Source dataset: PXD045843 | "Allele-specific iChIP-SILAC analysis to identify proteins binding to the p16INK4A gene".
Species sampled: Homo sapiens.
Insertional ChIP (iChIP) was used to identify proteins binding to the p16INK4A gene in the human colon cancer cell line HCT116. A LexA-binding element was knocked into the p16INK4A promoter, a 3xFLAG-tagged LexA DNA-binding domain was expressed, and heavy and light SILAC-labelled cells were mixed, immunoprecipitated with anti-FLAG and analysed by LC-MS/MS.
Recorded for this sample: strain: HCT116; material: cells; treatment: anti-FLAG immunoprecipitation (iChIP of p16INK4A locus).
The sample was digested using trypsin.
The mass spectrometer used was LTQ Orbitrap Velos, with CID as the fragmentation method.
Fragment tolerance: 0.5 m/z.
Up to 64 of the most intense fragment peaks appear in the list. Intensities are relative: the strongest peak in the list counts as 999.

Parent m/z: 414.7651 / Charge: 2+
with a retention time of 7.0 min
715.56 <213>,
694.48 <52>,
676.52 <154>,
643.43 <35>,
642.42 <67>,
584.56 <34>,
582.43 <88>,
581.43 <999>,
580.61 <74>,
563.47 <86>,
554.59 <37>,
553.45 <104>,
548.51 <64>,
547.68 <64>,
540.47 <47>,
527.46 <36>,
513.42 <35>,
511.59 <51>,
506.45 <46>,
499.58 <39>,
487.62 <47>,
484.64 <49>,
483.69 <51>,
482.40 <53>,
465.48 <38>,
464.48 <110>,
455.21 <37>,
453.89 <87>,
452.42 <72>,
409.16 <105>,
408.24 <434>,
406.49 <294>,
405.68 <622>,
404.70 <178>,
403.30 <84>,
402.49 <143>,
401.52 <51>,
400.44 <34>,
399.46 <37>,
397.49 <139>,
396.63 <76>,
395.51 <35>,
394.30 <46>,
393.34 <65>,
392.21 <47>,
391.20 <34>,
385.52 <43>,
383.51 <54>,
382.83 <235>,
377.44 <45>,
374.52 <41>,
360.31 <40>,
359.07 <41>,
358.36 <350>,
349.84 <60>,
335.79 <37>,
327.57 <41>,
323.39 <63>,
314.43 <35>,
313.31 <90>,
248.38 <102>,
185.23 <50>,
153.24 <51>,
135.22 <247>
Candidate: IK[+6.0201]EEAVK[+6.0201]
Match confidence: very high
Precursor mass error: +0.1 ppm | Matched intensity: 45% | Bond coverage: 5 of 6 | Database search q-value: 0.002 | From protein: Ribosomal L1 domain-containing protein 1 (RSL1D1, O76021) | Residues: 434-440 | Species: Homo sapiens
What each peak is:
135.22,y1-H2O
153.24,y1
248.38,b2
323.39,y3
358.36,y6²⁺
377.44,b3
405.68,parent-H2O²⁺
452.42,y4
506.45,b4
563.47,y5-H2O
581.43,y5
582.43,y5 isotope
676.52,b6
715.56,y6